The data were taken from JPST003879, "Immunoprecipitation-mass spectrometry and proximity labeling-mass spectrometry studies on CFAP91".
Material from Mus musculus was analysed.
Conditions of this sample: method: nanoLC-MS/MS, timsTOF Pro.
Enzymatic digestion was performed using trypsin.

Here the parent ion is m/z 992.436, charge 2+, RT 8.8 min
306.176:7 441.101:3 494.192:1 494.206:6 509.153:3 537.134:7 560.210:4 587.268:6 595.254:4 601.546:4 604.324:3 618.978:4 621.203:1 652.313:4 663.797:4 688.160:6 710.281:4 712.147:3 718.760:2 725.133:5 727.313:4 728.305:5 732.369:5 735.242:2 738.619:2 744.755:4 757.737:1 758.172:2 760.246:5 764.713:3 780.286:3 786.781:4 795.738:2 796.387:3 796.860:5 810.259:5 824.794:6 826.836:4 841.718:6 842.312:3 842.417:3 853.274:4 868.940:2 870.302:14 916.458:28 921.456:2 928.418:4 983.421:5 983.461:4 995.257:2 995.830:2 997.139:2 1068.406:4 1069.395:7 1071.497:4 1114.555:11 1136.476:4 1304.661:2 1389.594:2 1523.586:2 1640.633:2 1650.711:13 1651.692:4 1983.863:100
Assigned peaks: y5 (604.324), y6 +Q (732.369), y8 +PS (916.458), y10 +PT (1114.555), y14 (1650.711), b3 +(cam)-YLC(cam) (494.206), b4 +T (595.254), b5 +D (710.281), b6 +C(cam) (870.302), b8 +PT (1068.406), b12-NH3 (1523.586), a2 (306.176), a6 (842.312), p-H2O++ (983.421), p (1983.863)
Best candidate: (cam)-YLC(cam)TDC(cam)PTPSQC(cam)VVAR - 70%
Precursor neutral mass: 1982.857 Da